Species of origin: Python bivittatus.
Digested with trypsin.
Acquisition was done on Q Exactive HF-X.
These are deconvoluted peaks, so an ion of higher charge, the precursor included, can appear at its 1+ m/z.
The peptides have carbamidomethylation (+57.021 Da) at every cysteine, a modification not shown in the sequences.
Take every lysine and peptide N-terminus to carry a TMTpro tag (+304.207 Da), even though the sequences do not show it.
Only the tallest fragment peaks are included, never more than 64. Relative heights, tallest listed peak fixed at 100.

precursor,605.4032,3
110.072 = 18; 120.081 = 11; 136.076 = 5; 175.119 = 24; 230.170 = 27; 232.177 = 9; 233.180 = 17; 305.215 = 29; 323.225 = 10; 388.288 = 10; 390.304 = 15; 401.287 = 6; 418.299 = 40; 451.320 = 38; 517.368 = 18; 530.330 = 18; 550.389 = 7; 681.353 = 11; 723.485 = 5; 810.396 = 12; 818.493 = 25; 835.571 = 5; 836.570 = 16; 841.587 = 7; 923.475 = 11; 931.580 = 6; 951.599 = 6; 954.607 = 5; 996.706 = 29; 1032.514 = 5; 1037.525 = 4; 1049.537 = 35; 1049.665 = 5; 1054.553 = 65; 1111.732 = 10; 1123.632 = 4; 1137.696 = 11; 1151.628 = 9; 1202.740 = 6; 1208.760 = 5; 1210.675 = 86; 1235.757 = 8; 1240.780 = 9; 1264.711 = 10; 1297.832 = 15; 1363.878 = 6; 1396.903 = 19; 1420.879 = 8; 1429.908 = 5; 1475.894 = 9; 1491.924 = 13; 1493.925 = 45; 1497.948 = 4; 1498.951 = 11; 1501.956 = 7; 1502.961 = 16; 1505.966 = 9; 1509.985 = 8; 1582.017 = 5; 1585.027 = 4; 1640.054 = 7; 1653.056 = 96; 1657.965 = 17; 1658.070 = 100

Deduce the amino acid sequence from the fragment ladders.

Precursor m/z 605.4032 at 3+ works out to 1813.188 Da neutral mass.

The y ladder begins at 19.018 (water plus a proton) and is read from the C-terminus:
y1 451.320: +432.302 = K(+304.21)
y3 996.706: +545.386 = a gap that fits K(+304.21) + L/I (order open)
y4 1111.732: +115.026 = D
y6 1297.832: +186.100 = a gap that fits S + V (order open)
y7 1396.903: +99.071 = V
End of the y ladder to MH+: 417.29 = L/I with the terminal +304.21

b series, N-terminal end first, starting from the mass of a proton (1.007):
b1 418.299: +417.292 = L/I with the terminal +304.21
b2 517.368: +99.069 = V
b? 818.493: +301.125 = a gap that fits D + W (order open)
b? 931.580: +113.087 = L/I
b? 1363.878: +432.298 = K(+304.21)
The whole peptide (MH+ - H2O) lies 432.31 above the last b ion, matching K(+304.21)

That gives LV{186.100}DLKK; these steps do not settle the rest. L stands for leucine or isoleucine, which have the same mass.

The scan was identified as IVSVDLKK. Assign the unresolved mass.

SV accounts for the 186.100 gap (calc. 186.100).
The whole peptide comes to 1813.186 Da, against 1813.188 measured.

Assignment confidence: 99%
Marked peaks:
  305.215 cleaved tag
  390.304 a1+
  418.299 b1+
  451.320 y1+
  517.368 b2+
  818.493 b5+
  931.580 b6+
  996.706 y3+
  1111.732 y4+
  1297.832 y6+
  1363.878 b7+
  1396.903 y7+